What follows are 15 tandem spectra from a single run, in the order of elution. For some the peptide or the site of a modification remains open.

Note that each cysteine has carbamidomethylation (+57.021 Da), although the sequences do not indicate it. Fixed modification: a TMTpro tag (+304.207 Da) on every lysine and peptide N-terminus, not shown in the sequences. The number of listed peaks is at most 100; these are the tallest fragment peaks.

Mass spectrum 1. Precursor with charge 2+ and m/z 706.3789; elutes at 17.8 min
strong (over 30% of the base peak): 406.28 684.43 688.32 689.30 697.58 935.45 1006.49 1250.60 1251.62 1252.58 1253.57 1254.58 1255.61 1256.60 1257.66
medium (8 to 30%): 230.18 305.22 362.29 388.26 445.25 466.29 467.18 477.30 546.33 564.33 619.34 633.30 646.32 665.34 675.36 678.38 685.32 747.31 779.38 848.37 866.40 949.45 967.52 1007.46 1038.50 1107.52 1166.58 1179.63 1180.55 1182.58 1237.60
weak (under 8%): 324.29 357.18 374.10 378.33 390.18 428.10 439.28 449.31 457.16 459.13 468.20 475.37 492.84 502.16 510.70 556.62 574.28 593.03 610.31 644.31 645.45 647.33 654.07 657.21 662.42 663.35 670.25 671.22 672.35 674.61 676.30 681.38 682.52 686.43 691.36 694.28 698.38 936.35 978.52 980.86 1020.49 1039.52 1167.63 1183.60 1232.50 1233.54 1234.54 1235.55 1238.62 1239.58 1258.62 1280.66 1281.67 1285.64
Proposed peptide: TASTNSTAQAR (prob. 99%)
Molecular formula: C50[13C]7H99N17[15N]2O22 | Protein match: Guanine nucleotide-binding protein subunit gamma (Gng12, A0A8I6GAY3)
Peak assignments:
697.58 → p-H2O++
1006.49 → y_10
935.45 → y_9
406.28 → b_1
564.33 → b_3
1237.60 → b_10
747.31 → y_7
477.30 → b_2
848.37 → y_8
779.38 → b_5
1038.50 → b_8
866.40 → b_6
967.52 → b_7
1166.58 → b_9
546.33 → b_3-H2O or y_5
949.45 → b_7-H2O
1007.46 → y_10 13C
665.34 → b_4
633.30 → y_6
445.25 → y_4
1238.62 → b_10 13C
936.35 → y_9 13C
428.10 → y_4-NH3
1020.49 → b_8-H2O
378.33 → a_1
1167.63 → b_9 13C
1039.52 → b_8 13C
357.18 → y_3-NH3
449.31 → a_2

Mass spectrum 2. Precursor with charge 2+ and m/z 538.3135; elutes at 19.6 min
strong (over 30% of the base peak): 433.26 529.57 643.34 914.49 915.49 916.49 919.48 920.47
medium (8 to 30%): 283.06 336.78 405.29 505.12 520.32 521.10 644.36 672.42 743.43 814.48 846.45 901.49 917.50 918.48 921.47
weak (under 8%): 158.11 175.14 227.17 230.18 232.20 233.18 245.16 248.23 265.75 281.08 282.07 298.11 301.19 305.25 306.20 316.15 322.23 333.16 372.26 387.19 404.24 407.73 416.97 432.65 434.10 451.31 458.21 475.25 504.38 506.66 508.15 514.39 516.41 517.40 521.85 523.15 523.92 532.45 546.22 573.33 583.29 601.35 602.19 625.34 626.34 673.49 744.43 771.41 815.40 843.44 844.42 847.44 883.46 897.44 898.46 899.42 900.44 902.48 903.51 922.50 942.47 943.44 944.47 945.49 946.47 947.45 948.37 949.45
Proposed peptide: QPAAAASR (prob. 99%)
Molecular formula: C39[13C]7H79N13[15N]2O14 | Protein match: Phosphatase and actin regulator 2 (Phactr2, P62025)
Peak assignments:
643.34 → y_7
433.26 → b_1
529.57 → p-H2O++
644.36 → y_7 13C
743.43 → b_5
814.48 → b_6
672.42 → b_4
901.49 → b_7
405.29 → a_1
601.35 → b_3
434.10 → b_1 13C
175.14 → y_1
902.48 → b_7 13C
245.16 → y_2-NH3
316.15 → y_3-NH3
475.25 → y_5
322.23 → y_7++
626.34 → y_7-NH3
404.24 → y_4
387.19 → y_4-NH3
883.46 → b_7-H2O
625.34 → y_7-H2O
744.43 → b_5 13C
815.40 → b_6 13C
602.19 → b_3 13C
673.49 → b_4 13C

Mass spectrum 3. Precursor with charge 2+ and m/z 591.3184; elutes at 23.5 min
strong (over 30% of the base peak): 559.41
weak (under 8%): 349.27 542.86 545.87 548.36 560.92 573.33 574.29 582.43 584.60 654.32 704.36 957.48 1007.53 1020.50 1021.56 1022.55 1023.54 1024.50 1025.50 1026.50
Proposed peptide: SSGPAGM(ox)VR (prob. 90%)
Molecular formula: C42[13C]7H85N13[15N]2O16S
Peak assignments:
582.43 → p-H2O++
1007.53 → b_8

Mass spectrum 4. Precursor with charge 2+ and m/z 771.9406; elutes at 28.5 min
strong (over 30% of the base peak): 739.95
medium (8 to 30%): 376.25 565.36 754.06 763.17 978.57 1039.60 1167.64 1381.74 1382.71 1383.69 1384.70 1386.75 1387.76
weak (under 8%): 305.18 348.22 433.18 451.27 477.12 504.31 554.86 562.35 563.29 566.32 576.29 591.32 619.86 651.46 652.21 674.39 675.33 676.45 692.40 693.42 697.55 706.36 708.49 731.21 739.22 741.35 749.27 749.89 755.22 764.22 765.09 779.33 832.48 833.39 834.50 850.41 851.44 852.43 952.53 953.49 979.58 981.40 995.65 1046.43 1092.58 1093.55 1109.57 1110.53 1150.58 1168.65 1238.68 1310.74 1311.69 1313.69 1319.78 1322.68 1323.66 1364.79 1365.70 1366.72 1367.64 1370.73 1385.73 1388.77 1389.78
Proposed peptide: AQSTSAQNK (prob. 99%)
Molecular formula: C52[13C]14H113N15[15N]4O22
Peak assignments:
763.17 → p-H2O++
1039.60 → y_7
978.57 → b_7
565.36 → y_2
1167.64 → y_8
376.25 → b_1
850.41 → b_6
952.53 → y_6
1092.58 → b_8
693.42 → y_3
591.32 → b_3
451.27 → y_1
692.40 → b_4
504.31 → b_2
676.45 → y_3-NH3
1150.58 → y_8-NH3
566.32 → y_2 13C
1093.55 → b_8 13C
1168.65 → y_8 13C
953.49 → y_6 13C
979.58 → b_7 13C

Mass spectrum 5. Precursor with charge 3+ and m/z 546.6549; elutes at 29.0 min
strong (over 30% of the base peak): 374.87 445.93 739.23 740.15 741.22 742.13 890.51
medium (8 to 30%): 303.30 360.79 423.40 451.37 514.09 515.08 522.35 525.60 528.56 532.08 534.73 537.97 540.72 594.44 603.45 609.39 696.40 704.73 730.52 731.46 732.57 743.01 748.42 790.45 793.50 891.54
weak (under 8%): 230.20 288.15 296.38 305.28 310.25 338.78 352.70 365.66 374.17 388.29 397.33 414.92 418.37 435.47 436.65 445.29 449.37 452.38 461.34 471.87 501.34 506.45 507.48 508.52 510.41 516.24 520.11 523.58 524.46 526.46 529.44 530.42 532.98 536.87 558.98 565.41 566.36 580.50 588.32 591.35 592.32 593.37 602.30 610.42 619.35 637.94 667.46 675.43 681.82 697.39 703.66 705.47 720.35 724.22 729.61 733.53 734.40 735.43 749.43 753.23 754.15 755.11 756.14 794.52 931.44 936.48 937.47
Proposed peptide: RGTEPPSSAK (prob. 99%)
Molecular formula: C58[13C]14H122N16[15N]4O22 | Protein match: Trimeric intracellular cation channel type B (Tmem38b, Q68FV1)
Peak assignments:
374.87 → b_4++
890.51 → y_6
445.93 → y_6++
748.42 → b_4
731.46 → b_4-NH3
451.37 → y_1
891.54 → y_6 13C
540.72 → p-H2O+++
696.40 → y_4
522.35 → y_2
423.40 → b_5++
594.44 → b_9++
793.50 → y_5
609.39 → y_3
749.43 → b_4 13C
452.38 → y_1 13C
619.35 → b_3
794.52 → y_5 13C
697.39 → y_4 13C
461.34 → b_1
610.42 → y_3 13C

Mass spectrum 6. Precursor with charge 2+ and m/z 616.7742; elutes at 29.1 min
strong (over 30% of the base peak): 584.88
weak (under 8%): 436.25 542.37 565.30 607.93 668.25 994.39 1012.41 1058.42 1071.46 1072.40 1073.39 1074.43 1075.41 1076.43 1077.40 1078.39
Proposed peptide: MEACM(ox)DR (prob. 90%)
Molecular formula: C41[13C]7H82N12[15N]2O17S3 | Protein match: Guanine nucleotide-binding protein subunit gamma (Gng4, A0A8I6AF64)
Peak assignments:
607.93 → p-H2O++
1058.42 → b_6
565.30 → b_2

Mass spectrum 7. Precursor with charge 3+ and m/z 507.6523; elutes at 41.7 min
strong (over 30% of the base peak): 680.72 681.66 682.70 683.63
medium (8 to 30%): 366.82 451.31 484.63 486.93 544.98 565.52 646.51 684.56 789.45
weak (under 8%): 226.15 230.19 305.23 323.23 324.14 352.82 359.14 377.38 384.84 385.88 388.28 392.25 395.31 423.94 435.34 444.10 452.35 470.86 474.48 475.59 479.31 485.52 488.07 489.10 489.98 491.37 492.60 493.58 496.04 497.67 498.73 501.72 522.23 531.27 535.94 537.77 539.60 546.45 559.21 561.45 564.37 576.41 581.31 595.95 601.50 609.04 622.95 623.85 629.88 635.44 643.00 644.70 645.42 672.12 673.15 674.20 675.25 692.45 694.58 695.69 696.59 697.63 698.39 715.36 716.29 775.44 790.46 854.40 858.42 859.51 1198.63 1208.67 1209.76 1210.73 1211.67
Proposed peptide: SPSRPGALK (prob. 90%)
Molecular formula: C55[13C]14H119N15[15N]4O18 | Protein match: tRNA (34-2'-O)-methyltransferase regulator WDR6 (Wdr6, Q5XFW6)
Peak assignments:
366.82 → b_4++
451.31 → y_1
789.45 → y_5
565.52 → y_8++
564.37 → y_2
392.25 → b_1
501.72 → p-H2O+++
395.31 → y_5++
715.36 → b_4-NH3
790.46 → y_5 13C
576.41 → b_3
479.31 → b_7++
535.94 → b_8++
452.35 → y_1 13C
716.29 → b_4-NH3 13C

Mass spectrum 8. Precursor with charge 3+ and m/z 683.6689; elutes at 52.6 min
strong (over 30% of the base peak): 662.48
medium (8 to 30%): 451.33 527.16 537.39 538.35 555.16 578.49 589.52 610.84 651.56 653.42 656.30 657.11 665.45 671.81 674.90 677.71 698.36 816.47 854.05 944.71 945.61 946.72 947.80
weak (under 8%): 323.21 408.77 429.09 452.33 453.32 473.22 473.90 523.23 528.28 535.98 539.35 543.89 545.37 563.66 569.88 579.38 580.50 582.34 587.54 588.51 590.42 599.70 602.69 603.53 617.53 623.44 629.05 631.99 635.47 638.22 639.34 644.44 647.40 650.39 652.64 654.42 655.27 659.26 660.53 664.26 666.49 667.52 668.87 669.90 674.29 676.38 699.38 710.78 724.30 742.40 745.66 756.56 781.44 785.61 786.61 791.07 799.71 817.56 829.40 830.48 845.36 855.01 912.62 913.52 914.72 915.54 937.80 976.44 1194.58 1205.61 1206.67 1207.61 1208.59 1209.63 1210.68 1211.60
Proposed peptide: LCTHEQM(ox)MCSK (prob. 65%); else LCTHEQMM(ox)CSK (prob. 30%)
Protein match: Cochlin (Coch, A0ABK0LJ20)
Peak assignments for the first candidate:
537.39 → b_6++
610.84 → b_7++
945.61 → b_5
698.36 → y_3
538.35 → y_2
451.33 → y_1
946.72 → b_5 13C
816.47 → b_4 or y_10++
578.49 → b_2
677.71 → p-H2O+++
829.40 → y_4
452.33 → y_1 13C
976.44 → y_5
699.38 → y_3 13C
579.38 → b_2 13C
830.48 → y_4 13C
539.35 → y_2 13C

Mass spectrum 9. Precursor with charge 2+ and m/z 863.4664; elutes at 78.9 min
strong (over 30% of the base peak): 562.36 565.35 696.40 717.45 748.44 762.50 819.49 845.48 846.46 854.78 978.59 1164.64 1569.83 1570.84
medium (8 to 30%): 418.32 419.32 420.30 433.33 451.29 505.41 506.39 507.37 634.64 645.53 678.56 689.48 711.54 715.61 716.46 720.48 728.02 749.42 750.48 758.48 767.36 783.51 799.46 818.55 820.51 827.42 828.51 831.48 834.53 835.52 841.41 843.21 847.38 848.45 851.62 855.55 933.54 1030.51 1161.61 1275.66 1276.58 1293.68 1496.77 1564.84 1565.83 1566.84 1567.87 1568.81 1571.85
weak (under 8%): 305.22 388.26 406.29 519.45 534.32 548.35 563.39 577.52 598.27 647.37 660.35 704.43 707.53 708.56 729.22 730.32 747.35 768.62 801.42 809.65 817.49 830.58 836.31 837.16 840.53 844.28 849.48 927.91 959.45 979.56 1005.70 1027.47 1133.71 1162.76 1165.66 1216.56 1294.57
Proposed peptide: QEWNPAMNK (prob. 98%)
Molecular formula: C64[13C]14H122N16[15N]4O21S | Protein match: Biorientation of chromosomes in cell division protein 1 (Bod1, Q6AYJ2)
Peak assignments:
845.48 → b_4-NH3
854.78 → p-H2O++
748.44 → b_3
846.46 → b_4-NH3 13C
978.59 → y_6
565.35 → y_2
562.36 → b_2
696.40 → y_3
1164.64 → y_7
433.33 → b_1
1161.61 → b_7
1030.51 → b_6
451.29 → y_1
1275.66 → b_8
1293.68 → y_8
720.48 → a_3
1276.58 → b_8 13C
767.36 → y_4
749.42 → b_3 13C
548.35 → y_2-NH3
534.32 → a_2
730.32 → b_3-H2O
979.56 → y_6 13C
1294.57 → y_8 13C
959.45 → b_5
647.37 → y_8++
1162.76 → b_7 13C
1165.66 → y_7 13C
563.39 → b_2 13C

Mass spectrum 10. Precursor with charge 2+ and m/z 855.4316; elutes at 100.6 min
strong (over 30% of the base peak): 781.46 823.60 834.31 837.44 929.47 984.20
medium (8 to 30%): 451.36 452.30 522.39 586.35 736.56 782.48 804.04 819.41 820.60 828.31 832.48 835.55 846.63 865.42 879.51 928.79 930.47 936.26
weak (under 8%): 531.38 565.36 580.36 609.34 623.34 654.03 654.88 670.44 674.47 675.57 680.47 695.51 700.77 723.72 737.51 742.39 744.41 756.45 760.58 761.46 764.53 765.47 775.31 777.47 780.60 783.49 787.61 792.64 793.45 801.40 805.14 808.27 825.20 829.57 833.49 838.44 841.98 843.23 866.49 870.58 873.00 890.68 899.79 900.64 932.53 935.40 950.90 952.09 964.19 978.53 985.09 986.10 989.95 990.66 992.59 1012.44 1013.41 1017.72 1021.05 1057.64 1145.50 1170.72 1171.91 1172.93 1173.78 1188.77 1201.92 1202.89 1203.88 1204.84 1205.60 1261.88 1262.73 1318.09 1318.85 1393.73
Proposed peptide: FITDPAYFM(ox)ER (prob. 90%)
Molecular formula: C73[13C]7H117N15[15N]2O22S | Protein match: Huntingtin-associated protein 1 (Hap1, P54256)
Peak assignments:
781.46 → b_4
929.47 → y_7
451.36 → y_3
930.47 → y_7 13C
846.63 → p-H2O++
782.48 → b_4 13C
832.48 → y_6
452.30 → b_1
761.46 → y_5
833.49 → y_6 13C
565.36 → b_2
1145.50 → y_9

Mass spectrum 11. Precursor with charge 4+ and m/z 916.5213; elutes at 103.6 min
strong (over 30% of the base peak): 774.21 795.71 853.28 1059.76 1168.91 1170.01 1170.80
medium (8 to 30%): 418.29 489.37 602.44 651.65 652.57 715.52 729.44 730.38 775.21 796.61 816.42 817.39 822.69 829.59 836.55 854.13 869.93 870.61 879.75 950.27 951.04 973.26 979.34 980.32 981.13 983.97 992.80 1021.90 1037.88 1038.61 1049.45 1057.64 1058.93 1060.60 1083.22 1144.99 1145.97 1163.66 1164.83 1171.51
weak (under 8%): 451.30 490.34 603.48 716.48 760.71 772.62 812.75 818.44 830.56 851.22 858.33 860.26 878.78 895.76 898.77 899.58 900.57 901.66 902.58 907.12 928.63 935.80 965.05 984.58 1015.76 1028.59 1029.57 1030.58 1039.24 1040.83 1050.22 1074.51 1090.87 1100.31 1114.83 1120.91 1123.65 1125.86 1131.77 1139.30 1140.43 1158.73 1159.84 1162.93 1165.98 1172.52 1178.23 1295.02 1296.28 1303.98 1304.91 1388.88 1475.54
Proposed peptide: LAILGGVEGKPAEDDKELVSPCLSPR (prob. 99%)
Molecular formula: C143[13C]21H275N35[15N]6O49S | Protein match: Ectonucleoside triphosphate diphosphohydrolase 6 (Entpd6, Q9ER31)
Peak assignments:
795.71 → y_11++
774.21 → b_10++
853.28 → y_12++
1037.88 → b_15++
950.27 → b_19+++
980.32 → b_14++
729.44 → y_6
816.42 → y_7
602.44 → b_3
715.52 → b_4
730.38 → y_6 13C
1057.64 → b_8
489.37 → b_2
829.59 → b_6
418.29 → b_1
836.55 → b_16+++
822.69 → b_11++
1028.59 → y_9
716.48 → b_4 13C
1114.83 → b_9
830.56 → b_6 13C
603.48 → b_3 13C
928.63 → b_7
772.62 → b_5

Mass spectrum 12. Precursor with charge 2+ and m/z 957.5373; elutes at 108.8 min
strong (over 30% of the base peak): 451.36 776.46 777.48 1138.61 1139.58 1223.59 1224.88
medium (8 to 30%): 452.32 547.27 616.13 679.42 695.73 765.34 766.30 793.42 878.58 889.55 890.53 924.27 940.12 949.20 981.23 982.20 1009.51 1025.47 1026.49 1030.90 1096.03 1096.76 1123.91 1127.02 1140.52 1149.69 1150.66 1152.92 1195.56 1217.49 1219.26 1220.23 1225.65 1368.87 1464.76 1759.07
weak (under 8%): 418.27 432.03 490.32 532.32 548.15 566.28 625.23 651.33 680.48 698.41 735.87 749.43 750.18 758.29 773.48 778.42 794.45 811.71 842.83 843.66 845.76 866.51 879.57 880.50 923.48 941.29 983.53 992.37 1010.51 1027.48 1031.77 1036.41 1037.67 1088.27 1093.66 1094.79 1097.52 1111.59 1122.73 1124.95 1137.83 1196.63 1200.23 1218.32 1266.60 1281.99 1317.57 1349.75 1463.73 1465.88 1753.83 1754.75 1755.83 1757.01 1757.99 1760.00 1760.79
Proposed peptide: NACDLFIPLDK (prob. 99%)
Molecular formula: C74[13C]14H142N16[15N]4O24S | Protein match: Peroxisomal biogenesis factor 11 beta (Pex11b, Q4KM24)
Peak assignments:
776.46 → y_4
1138.61 → b_7
451.36 → y_1
1025.47 → b_6
765.34 → b_4
878.58 → b_5
889.55 → y_5
452.32 → y_1 13C
1149.69 → y_7
679.42 → y_3
566.28 → y_2
879.57 → b_5 13C
1463.73 → b_10
680.48 → y_3 13C
490.32 → b_2

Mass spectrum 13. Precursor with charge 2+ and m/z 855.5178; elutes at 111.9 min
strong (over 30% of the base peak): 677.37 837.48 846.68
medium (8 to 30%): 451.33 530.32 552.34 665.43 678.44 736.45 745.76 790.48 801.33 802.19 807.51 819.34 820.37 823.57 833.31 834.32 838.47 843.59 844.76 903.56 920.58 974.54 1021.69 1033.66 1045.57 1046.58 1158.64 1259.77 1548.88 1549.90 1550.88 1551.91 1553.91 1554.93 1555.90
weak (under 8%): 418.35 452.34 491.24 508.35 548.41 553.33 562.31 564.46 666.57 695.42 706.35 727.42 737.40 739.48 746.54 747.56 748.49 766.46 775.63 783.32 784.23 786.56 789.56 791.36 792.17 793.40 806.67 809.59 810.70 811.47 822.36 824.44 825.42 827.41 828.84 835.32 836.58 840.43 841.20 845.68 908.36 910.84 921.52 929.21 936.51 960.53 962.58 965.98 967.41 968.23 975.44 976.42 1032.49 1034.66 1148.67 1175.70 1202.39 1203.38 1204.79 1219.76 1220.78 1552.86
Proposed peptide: GEADILAALTK (prob. 99%)
Molecular formula: C64[13C]14H134N14[15N]4O23
Peak assignments:
677.37 → b_4
846.68 → p-H2O++
1045.57 → b_8
451.33 → y_1
790.48 → b_5 or y_5-NH3
736.45 → y_4
974.54 → b_7
903.56 → b_6 or y_6-NH3
807.51 → y_5
1033.66 → y_7
552.34 → y_2
665.43 → y_3
1158.64 → b_9
920.58 → y_6
678.44 → b_4 13C
1259.77 → b_10
1046.58 → b_8 13C
491.24 → b_2
921.52 → y_6 13C
1034.66 → y_7 13C
452.34 → y_1 13C
1219.76 → y_9
789.56 → y_5-H2O
737.40 → y_4 13C
553.33 → y_2 13C
1148.67 → y_8
1220.78 → y_9 13C
562.31 → b_3
666.57 → y_3 13C
975.44 → b_7 13C

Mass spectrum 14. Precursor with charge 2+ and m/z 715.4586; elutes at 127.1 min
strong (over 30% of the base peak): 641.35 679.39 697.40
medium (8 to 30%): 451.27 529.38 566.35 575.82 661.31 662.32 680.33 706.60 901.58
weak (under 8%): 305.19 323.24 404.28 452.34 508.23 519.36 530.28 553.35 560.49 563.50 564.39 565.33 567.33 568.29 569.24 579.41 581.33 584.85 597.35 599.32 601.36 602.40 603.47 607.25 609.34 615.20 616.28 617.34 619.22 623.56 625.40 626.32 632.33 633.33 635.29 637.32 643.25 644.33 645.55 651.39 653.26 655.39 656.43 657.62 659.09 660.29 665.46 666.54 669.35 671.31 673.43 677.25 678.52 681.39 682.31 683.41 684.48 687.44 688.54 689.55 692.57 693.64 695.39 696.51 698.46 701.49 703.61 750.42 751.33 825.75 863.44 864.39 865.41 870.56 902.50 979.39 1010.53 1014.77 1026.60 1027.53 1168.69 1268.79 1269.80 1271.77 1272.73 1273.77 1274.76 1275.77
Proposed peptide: VGVLLDILQR (prob. 90%)
Molecular formula: C59[13C]7H117N15[15N]2O17
Peak assignments:
529.38 → y_4
706.60 → p-H2O++
901.58 → b_6
1026.60 → y_9
404.28 → b_1
530.28 → y_4 13C
560.49 → b_3
673.43 → b_4
655.39 → b_4-H2O
1027.53 → y_9 13C
902.50 → b_6 13C
870.56 → y_7

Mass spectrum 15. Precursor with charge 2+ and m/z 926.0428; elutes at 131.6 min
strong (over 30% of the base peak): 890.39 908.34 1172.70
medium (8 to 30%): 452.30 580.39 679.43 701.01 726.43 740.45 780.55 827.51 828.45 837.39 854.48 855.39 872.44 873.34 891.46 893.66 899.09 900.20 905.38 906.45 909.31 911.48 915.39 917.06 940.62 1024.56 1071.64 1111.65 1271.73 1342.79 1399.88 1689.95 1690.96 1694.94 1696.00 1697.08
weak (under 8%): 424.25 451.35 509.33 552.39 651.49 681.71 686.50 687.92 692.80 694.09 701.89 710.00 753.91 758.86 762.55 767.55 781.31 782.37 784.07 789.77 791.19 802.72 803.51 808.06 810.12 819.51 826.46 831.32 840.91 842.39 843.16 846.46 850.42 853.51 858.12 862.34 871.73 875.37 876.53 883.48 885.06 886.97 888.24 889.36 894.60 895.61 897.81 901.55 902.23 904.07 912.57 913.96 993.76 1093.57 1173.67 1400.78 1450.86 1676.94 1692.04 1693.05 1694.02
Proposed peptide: FGAVTMISPLELIR (prob. 99%)
Molecular formula: C79[13C]7H144N18[15N]2O22S
Peak assignments:
1172.70 → y_10
827.51 → y_7
1024.56 → b_7
1399.88 → y_13
580.39 → b_3
679.43 → b_4
452.30 → b_1
917.06 → p-H2O++
1271.73 → y_11
828.45 → y_7 13C
1111.65 → b_8
1071.64 → y_9
911.48 → b_6
940.62 → y_8
780.55 → b_5
740.45 → y_6
1342.79 → y_12
1173.67 → y_10 13C
509.33 → b_2
1093.57 → b_8-H2O
552.39 → a_3
424.25 → a_1
883.48 → a_6
651.49 → a_4
1400.78 → y_13 13C
762.55 → b_5-H2O
912.57 → b_6 13C
1676.94 → b_13
1450.86 → b_11

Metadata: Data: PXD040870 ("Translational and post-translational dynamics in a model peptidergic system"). The sample was obtained from Rattus norvegicus. Experimental condition: strain: Sprague Dawley; material: supraoptic nucleus (neuronal cell bodies); group: treatments mixed within TMT plex: control and 48 h water deprivation; fraction: 12. Enzyme used for proteolysis: trypsin. Acquired on Orbitrap Fusion Lumos with CID. Expect fragment mass errors of up to 0.5 m/z.